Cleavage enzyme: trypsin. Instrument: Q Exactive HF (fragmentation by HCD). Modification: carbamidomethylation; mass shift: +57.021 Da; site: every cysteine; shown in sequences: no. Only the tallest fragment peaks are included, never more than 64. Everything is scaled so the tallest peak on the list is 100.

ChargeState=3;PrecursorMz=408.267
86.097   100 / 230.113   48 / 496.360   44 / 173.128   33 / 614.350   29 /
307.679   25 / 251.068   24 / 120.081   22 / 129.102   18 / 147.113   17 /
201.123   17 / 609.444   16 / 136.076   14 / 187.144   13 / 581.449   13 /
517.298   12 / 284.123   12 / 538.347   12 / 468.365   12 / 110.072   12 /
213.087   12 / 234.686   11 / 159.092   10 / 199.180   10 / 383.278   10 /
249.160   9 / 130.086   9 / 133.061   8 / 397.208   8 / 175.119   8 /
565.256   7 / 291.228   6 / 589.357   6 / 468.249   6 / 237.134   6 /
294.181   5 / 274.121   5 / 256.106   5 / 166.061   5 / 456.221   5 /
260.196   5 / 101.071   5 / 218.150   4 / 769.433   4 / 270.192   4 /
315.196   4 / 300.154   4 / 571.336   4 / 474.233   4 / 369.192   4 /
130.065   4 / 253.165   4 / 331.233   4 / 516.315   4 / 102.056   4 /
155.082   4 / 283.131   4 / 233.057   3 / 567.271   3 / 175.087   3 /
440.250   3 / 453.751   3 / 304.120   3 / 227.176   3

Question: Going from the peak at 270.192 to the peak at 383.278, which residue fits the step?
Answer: The separation is 113.086, consistent with leucine or isoleucine (L/I) at residue mass 113.084.

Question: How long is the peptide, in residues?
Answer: Its length is 11 residues.

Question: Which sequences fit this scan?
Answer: IRLLLPGELAK, probability 99%

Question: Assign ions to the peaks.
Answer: 147.113 = y1 | 218.150 = y2 | 331.233 = y3 | 517.298 = y5 | 614.350 = y6 | 307.679 = y6 2+ | 270.192 = b2 | 383.278 = b3 | 496.360 = b4 | 609.444 = b5 | 129.102 = y1-H2O | 130.086 = y1-NH3 | 201.123 = y2-NH3 | 253.165 = b2-NH3 | 468.365 = a4 | 581.449 = a5 | 155.082 = int PG | 199.180 = int LL-CO | 227.176 = int LL | 284.123 = int PGE | 300.154 = int GEL | 397.208 = int LPGE | 468.249 = int PGELA | 86.097 = L/I immonium | 102.056 = E immonium